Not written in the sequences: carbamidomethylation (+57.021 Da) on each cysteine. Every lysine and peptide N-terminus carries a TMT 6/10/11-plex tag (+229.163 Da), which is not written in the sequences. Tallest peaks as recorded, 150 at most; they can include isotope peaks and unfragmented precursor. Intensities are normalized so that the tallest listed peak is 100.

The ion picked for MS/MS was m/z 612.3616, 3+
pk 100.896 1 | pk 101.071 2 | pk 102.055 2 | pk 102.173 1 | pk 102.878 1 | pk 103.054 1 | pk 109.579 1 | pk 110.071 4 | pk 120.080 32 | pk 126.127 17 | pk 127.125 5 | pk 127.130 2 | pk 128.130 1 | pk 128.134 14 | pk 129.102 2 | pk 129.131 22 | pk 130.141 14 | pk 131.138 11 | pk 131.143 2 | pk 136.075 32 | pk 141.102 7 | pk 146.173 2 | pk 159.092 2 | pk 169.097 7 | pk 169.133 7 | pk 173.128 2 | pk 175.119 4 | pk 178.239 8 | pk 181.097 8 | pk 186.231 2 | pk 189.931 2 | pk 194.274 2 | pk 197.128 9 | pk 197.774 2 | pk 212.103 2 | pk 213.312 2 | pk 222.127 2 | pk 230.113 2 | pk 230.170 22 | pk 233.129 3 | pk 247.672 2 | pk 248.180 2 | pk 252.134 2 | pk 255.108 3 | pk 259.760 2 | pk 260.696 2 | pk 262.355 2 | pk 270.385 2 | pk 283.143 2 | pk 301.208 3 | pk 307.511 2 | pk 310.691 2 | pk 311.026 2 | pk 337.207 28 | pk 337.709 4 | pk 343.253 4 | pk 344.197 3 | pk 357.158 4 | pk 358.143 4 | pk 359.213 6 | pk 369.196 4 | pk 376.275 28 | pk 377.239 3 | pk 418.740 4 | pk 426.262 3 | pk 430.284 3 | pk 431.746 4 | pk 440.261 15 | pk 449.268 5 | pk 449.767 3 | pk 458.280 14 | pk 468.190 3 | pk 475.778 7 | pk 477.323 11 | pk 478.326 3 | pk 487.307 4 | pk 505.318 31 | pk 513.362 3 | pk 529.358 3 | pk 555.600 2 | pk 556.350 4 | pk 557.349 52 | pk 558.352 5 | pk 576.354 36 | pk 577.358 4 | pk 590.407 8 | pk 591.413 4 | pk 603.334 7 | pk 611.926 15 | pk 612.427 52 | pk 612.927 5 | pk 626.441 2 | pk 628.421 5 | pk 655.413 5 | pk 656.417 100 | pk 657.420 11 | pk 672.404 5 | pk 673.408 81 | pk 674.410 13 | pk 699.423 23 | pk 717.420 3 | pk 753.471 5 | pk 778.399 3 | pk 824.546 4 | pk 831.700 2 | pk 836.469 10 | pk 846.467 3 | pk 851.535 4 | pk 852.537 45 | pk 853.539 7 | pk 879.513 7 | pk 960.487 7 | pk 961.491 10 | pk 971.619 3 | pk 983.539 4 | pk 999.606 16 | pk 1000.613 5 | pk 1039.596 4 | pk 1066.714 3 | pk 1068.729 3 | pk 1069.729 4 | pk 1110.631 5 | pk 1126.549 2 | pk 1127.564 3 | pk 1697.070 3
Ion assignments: y1 +K (376.28), y2 +E (505.32), y3 +A (576.35), y4 +P (673.41), y4++ (337.21), y5 +Y (836.47), y5++ (418.74), y6 +F (983.54), b1 +E (359.21), b2 +V (458.28), b3 +V (557.35), b4 +V (656.42), b5 +P (753.47), b6 +V (852.54), b7 +F (999.61), y2-H2O (487.31), a2 (430.28), a3 (529.36), a4 (628.42), a6 (824.55), int(PA-CO) (141.10), int(PA) (169.10), int(VP-CO) (169.13), int(VP) (197.13), int(PVF) (344.20), imm(E) (102.06), imm(F) (120.08), imm(Y) (136.08), cleaved tag (230.17), reporter (126.13), reporter (127.13), reporter (127.13), reporter (128.13), reporter (128.13), reporter (129.13), reporter (130.14), reporter (131.14), reporter (131.14), y4++ isotope (337.71), b3 isotope (558.35), y3 isotope (577.36), b4 isotope (657.42), y4 isotope (674.41), b6 isotope (853.54), b7 isotope (1000.61)
Peptide matches:
1. EVVVPVFYPAEK (confidence 0.99)
Mods: only the fixed ones | Molecular formula: C83[13C]8H141N15[15N]2O22 | Calculated monoisotopic mass: 1834.0646 Da | Share of listed intensity explained: 67% | Precursor neutral mass: 1834.063 Da

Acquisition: Sample: Felis catus. Experimental condition: material: kidney medulla. The protease here was trypsin. Spectra from Orbitrap Fusion Lumos.